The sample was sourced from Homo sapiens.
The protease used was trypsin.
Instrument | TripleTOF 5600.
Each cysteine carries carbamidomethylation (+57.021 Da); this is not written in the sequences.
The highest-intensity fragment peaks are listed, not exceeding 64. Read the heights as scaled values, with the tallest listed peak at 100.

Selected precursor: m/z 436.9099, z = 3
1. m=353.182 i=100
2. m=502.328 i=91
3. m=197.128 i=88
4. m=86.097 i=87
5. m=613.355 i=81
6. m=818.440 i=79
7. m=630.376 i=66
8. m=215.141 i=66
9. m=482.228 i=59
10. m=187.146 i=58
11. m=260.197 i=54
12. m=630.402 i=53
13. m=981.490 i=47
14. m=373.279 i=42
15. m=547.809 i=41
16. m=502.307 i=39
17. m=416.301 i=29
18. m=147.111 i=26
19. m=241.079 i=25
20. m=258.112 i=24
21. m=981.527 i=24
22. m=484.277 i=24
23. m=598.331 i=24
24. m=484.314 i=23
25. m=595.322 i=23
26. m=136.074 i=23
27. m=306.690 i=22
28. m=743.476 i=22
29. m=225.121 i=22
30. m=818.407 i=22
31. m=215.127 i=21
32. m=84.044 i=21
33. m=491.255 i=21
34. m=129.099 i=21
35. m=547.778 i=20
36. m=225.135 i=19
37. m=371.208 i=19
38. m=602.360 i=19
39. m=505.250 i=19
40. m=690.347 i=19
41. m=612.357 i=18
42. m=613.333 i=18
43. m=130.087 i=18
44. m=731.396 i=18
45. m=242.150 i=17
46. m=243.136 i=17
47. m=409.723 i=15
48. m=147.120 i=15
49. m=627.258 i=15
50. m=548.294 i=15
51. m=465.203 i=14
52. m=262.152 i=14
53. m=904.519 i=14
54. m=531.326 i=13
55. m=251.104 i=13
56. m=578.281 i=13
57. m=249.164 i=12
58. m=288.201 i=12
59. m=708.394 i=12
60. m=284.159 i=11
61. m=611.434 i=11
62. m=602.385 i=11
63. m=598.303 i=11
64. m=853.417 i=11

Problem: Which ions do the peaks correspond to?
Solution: imm E-H2O 84.044, imm L/I 86.097, y1-NH3 130.087, imm Y 136.074, y1 147.111, a2 187.146, b2-H2O 197.128, b2 215.141, y7^2 409.723, y3 416.301, y8^2 491.255, y4 531.326, y10^2 598.331, y5 602.360, y6 731.396, y7 818.440, y8 981.490

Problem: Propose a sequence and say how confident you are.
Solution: LTIYSEADLRK 0.99

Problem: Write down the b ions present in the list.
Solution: b2.

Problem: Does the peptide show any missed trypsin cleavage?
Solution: Cleavage did not occur after R10; the total is 1.